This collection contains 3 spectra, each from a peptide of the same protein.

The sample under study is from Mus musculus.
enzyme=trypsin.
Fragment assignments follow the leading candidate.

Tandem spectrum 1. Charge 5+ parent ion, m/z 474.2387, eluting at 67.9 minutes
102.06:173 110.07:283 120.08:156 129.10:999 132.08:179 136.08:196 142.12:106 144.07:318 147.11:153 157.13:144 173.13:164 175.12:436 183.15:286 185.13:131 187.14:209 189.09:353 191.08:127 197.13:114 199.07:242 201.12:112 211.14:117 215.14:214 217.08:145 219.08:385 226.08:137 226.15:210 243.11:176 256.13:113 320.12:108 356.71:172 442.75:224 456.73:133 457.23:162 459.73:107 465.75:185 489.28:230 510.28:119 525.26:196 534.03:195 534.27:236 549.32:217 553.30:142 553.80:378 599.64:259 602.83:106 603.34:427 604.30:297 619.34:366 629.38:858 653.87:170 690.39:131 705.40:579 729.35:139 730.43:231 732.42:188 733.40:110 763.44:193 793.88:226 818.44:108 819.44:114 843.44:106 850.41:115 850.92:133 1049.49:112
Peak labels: 102.06: immonium E; 110.07: immonium H; 175.12: y1; 189.09: a2; 199.07: b2-H2O; 217.08: b2; 459.73: y8²⁺; 489.28: y4; 525.26: y9²⁺; 599.64: y16³⁺; 604.30: y5; 729.35: y13²⁺; 793.88: y14²⁺; 843.44: y7-H2O; 850.41: y15²⁺; 850.92: y15²⁺ iso1; 1049.49: y9
Ranked matches:
#1 DTEPKPLEGTHLMGEKDSNIR	near certain

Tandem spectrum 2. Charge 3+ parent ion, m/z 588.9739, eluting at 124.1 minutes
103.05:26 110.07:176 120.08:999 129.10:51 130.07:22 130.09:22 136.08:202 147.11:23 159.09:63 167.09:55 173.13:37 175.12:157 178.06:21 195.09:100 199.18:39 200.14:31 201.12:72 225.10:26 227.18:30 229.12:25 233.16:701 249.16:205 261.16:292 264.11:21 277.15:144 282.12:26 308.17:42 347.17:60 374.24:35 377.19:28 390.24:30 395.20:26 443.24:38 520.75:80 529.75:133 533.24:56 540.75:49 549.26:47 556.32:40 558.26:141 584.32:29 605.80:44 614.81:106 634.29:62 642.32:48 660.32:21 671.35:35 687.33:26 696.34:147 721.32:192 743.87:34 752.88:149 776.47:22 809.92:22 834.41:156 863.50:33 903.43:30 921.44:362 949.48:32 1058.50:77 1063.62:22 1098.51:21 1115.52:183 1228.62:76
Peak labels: 110.07: immonium H; 120.08: immonium F; 136.08: immonium Y; 159.09: immonium W; 167.09: internal GH-CO; 173.13: internal SL-CO; 175.12: y1; 195.09: internal GH; 199.18: internal LL-CO; 201.12: internal SL; 225.10: internal HS; 227.18: internal LL; 233.16: a2; 249.16: internal LY-CO; 261.16: b2; 264.11: internal GHS-H2O; 277.15: internal LY; 282.12: internal GHS; 308.17: internal LGH; 347.17: y3; 374.24: b3; 390.24: internal LLY; 395.20: internal LGHS; 520.75: y9-H2O²⁺; 529.75: y9²⁺; 533.24: y4; 549.26: y10-H2O²⁺; 558.26: y10²⁺; 605.80: y11-H2O²⁺; 614.81: y11²⁺; 634.29: y5; 687.33: y12-H2O²⁺; 696.34: y12²⁺; 721.32: y6; 743.87: y13-H2O²⁺; 752.88: y13²⁺; 834.41: y7; 903.43: y8-H2O; 921.44: y8; 1058.50: y9; 1115.52: y10; 1228.62: y11
Ranked matches:
#1 FLLYLGHSLSTWGDR	near certain

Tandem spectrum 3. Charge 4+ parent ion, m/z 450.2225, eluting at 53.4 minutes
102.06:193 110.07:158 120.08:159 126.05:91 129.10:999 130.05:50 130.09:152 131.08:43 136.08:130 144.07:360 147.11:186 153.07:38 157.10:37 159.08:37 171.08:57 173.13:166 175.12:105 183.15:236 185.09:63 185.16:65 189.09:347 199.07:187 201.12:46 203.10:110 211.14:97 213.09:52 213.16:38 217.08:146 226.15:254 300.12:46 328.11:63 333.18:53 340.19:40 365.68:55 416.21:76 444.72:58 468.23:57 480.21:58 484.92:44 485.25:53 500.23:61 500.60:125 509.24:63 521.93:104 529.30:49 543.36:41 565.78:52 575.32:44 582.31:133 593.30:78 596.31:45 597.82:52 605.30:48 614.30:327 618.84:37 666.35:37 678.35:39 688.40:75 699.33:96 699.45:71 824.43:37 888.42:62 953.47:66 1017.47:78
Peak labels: 102.06: immonium E; 110.07: immonium H; 129.10: y1-H2O; 130.09: y1-NH3; 147.11: y1; 189.09: a2; 199.07: b2-H2O; 217.08: b2; 328.11: b3-H2O; 333.18: y3; 340.19: internal PLE; 365.68: y6²⁺; 416.21: y4-CH4SO; 444.72: y8²⁺; 480.21: y4; 484.92: y13³⁺; 485.25: y13³⁺ iso1; 500.23: y9-H2O²⁺; 509.24: y9²⁺; 529.30: y5-CH4SO; 565.78: y10²⁺; 582.31: y11-CH4SO²⁺; 593.30: y5; 605.30: y11-H2O²⁺; 614.30: y11²⁺; 678.35: y12²⁺; 824.43: y8-CH4SO; 888.42: y8; 953.47: y9-CH4SO; 1017.47: y9
Ranked matches:
#1 DTEPKPLEGTHLM[+15.9949]GEK	near certain

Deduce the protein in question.
Ferroportin (Slc40a1, Q9JHI9).

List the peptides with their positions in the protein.
FLLYLGHSLSTWGDR (26-40), DTEPKPLEGTHLMGEK (254-269), DTEPKPLEGTHLMGEKDSNIR (254-274).

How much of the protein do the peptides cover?
They cover 36 of 570 residues (6%).